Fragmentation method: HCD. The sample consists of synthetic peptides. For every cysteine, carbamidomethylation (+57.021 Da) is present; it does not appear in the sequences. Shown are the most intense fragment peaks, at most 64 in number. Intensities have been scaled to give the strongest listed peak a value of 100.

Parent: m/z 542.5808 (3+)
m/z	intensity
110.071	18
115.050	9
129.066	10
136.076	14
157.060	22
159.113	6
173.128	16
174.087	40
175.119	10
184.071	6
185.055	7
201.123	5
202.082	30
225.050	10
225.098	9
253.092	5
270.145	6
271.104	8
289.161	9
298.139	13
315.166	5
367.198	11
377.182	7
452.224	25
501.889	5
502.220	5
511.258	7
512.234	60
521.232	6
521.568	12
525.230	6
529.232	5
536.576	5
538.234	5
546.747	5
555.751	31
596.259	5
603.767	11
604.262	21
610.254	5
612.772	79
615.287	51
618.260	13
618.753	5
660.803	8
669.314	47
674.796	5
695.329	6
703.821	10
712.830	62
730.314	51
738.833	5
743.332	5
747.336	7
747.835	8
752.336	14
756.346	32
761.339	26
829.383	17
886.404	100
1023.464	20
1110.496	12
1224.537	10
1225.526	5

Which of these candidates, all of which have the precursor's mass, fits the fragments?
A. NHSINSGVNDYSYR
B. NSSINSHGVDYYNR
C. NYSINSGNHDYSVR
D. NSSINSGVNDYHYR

B, sequence NSSINSHGVDYYNR. Series b and y, matched ions: 3 for A, 17 for B, 2 for C and 11 for D.

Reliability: high
Fragment annotation:
110.071  imm(H)
136.076  imm(Y)
173.128  SI-28 internal
174.087  a2
175.119  y1
184.071  b2-18
185.055  b2-17
201.123  SI internal
202.082  b2
225.098  SH internal
271.104  b3-18
289.161  y2
315.166  SIN internal
452.224  y3
512.234  y8^2
536.576  precursor-18^3
546.747  y9-18^2
555.751  y9^2
603.767  y10-18^2
604.262  y10-17^2
612.772  y10^2
615.287  y4
660.803  y11-17^2
669.314  y11^2
703.821  y12-18^2
712.830  y12^2
730.314  y5
747.336  y13-18^2
747.835  y13-17^2
756.346  y13^2
829.383  y6
886.404  y7
1023.464  y8
1110.496  y9
1224.537  y10